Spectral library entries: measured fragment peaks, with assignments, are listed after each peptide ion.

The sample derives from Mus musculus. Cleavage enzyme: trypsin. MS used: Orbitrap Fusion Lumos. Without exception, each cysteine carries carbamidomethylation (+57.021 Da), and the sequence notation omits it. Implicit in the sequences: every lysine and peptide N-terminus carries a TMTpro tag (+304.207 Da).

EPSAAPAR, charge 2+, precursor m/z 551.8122
112.087 5 imm. R-NH3
115.086 5
116.070 4
141.102 12 int. AP-CO
157.108 3 y(1)-H2O
158.092 8 y(1)-NH3
167.081 7 int. PS-H2O
169.097 21 int. AP
175.119 44 y(1)
181.587 3
185.092 7 int. PS
186.123 9
229.129 13 y(2)-NH3
230.170 13
232.176 4
238.118 16 int. PSA-H2O
240.134 3 int. AAP
255.141 4
256.129 26 int. PSA
283.175 18
299.171 8
305.214 11 tag ion
309.155 4
326.182 64 y(3)-NH3
327.166 26 int. PSAA
343.208 21 y(3)
392.246 3
397.219 10 y(4)-NH3
406.261 15 a(1)
414.245 9 y(4)
424.218 3 int. PSAAP
434.256 41 b(1)
481.792 3
485.282 6 y(5)
494.290 4
495.255 3 int. PSAAPA
502.802 5
508.341 4
572.313 4 y(6)
595.307 3
600.331 9 b(3)-H2O
604.292 3
605.297 5
609.334 4
618.340 10 b(3)
651.356 6 y(7)-H2O
652.339 13 y(7)-NH3
661.383 7 a(4)
669.366 100 y(7)
689.378 16 b(4)
732.419 3 a(5)
760.414 11 b(5)
806.455 3
855.430 3
873.454 5
925.456 6
927.466 6
928.467 7
929.471 7
930.473 16
942.483 15
943.483 31
945.490 76
947.495 87
Posterior probability: 99%

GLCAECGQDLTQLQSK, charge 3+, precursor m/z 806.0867
110.071 98
111.373 6
116.140 9
117.739 9
118.608 8
120.068 8
120.080 32
120.469 7
125.275 7
125.338 7
125.562 7
136.075 47
137.149 9
158.092 15
159.091 24
169.133 13
175.118 73
187.367 10
197.128 19
198.087 16
198.616 11
201.123 18
213.351 10
221.904 12
224.057 9
227.102 28
230.170 76
232.176 23
270.108 16
291.120 17
296.150 28
305.214 90 tag ion
323.225 39
324.145 13
362.235 21 b(1)
388.286 36
390.209 22
404.282 20
406.261 15
415.605 15
418.297 16
427.729 12
451.319 100 y(1)
461.143 18 int. CGQD
475.320 30 b(2)
538.351 60 y(2)
544.342 15
548.372 17
576.318 12
615.381 13
627.239 12
635.351 38 b(3)
649.346 44
666.410 22 y(3)
706.385 42 b(4)
835.429 66 b(5)
962.180 15
995.454 19 b(6)
1052.479 15 b(7)
1173.596 15
1295.564 15 b(9)
1441.886 14
1587.204 12
Posterior probability: 99%